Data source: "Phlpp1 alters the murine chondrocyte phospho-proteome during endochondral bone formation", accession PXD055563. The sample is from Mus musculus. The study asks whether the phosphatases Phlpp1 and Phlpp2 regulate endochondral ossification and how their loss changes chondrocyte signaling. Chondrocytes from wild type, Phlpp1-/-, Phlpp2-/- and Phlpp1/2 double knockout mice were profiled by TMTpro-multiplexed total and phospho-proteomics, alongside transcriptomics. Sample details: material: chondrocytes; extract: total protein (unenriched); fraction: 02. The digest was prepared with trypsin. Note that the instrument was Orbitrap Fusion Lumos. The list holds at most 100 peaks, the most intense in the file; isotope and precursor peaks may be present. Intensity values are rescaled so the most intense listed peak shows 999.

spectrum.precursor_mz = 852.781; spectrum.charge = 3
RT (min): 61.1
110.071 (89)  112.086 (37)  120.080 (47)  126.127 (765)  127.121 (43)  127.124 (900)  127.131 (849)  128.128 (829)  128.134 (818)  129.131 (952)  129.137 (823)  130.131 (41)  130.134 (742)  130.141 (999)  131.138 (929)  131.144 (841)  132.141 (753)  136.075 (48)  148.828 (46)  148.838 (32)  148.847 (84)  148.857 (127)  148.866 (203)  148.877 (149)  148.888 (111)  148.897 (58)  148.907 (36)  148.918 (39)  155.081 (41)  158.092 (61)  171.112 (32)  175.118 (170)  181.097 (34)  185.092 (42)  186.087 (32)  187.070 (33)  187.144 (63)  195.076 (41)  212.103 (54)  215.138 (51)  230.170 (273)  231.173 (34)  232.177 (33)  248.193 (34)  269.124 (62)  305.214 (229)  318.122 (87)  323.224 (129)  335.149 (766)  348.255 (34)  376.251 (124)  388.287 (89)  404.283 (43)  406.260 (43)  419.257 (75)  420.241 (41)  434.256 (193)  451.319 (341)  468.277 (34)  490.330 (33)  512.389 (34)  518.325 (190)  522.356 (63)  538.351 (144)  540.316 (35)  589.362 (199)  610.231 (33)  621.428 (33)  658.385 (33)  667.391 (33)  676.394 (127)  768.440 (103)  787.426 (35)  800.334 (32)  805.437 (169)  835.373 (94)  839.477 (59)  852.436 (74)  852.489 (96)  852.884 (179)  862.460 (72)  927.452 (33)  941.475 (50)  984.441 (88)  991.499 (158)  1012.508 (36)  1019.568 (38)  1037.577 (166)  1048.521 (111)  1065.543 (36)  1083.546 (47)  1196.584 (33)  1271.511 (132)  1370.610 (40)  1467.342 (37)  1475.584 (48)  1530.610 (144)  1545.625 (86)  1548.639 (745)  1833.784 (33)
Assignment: (tmtpro)-NVASEGEGQTLEPTATESK(tmtpro)
Posterior probability: 99%
Elemental formula: C95[13C]14H180N24[15N]4O41 | Theoretical neutral mass: 2555.3212 Da | Explained intensity: 68% | Backbone bonds with an ion: 14 of 18 | Protein: Zinc finger transcription factor Trps1 (Trps1, Q925H1) | Location: 11-29 | Taxon: Mus musculus | Observed mass: 2555.321 Da
Fragment matches:
| m/z | ion |
|---|---|
| 130.141 | reporter ion |
| 129.131 | reporter ion |
| 131.138 | reporter ion |
| 127.124 | reporter ion |
| 127.131 | reporter ion |
| 131.144 | reporter ion |
| 128.128 | reporter ion |
| 129.137 | reporter ion |
| 128.134 | reporter ion |
| 126.127 | reporter ion |
| 132.141 | reporter ion |
| 130.134 | reporter ion |
| 451.319 | y1 |
| 305.214 | intact tag |
| 589.362 | b3 |
| 518.325 | b2 |
| 805.437 | b5 |
| 1037.577 | y7 |
| 991.499 | b7 |
| 538.351 | y2 |
| 676.394 | b4 |
| 1048.521 | b8 |
| 768.440 | y4 |
| 419.257 | b1 |
| 862.460 | b6 |
| 839.477 | y5 |
| 127.121 | reporter ion |
| 420.241 | y5^2+ |
| 130.131 | reporter ion |
| 1019.568 | y7-18 |
| 787.426 | b5-18 |
| 667.391 | y3 |
| 658.385 | b4-18 |
| 490.330 | a2 |